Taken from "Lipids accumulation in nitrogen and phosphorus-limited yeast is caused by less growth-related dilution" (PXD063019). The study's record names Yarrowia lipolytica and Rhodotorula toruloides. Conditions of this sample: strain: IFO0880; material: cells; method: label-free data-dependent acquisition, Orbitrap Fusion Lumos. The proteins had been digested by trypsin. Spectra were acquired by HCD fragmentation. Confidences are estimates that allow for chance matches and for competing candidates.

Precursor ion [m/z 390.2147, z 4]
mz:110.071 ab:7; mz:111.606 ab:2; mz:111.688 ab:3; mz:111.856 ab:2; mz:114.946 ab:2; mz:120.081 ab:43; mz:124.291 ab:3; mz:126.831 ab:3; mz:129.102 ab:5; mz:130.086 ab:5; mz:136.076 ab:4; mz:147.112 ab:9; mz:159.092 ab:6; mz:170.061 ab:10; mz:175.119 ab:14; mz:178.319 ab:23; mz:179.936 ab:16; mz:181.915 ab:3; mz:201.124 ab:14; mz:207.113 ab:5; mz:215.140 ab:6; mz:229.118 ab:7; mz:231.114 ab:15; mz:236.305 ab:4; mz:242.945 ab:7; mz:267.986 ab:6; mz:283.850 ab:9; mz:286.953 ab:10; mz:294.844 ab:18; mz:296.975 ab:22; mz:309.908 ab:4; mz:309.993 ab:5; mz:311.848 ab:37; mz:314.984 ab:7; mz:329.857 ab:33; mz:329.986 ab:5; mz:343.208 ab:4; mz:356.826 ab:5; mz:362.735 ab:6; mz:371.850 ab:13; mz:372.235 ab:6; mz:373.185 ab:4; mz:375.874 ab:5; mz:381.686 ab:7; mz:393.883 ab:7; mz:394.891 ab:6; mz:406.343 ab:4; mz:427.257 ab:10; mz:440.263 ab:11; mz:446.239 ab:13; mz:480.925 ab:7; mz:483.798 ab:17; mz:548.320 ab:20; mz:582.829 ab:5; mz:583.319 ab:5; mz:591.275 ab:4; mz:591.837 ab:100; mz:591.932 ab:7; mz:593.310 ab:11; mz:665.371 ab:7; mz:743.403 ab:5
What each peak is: y1 = 175.119 | y3 = 343.208 | y4 = 440.263 | y6++ = 362.735 | y7++ = 427.257 | y8++ = 483.798 | y9++ = 548.320 | y10++ = 591.837 | y10+++ = 394.891 | y11++ = 665.371 | b2 = 229.118 | y10-H2O++ = 582.829 | y10-NH3++ = 583.319 | a2 = 201.124 | imm F = 120.081
Sequence: VEFSELERKPPAR
Assignment confidence: 99%
Mods: none
Molecular formula: C69H112N20O21
Theoretical neutral mass: 1556.8311 Da
Bonds covered: 9 of 12
Stretches of unproven order: V1-E2, R8-K9, P11-A12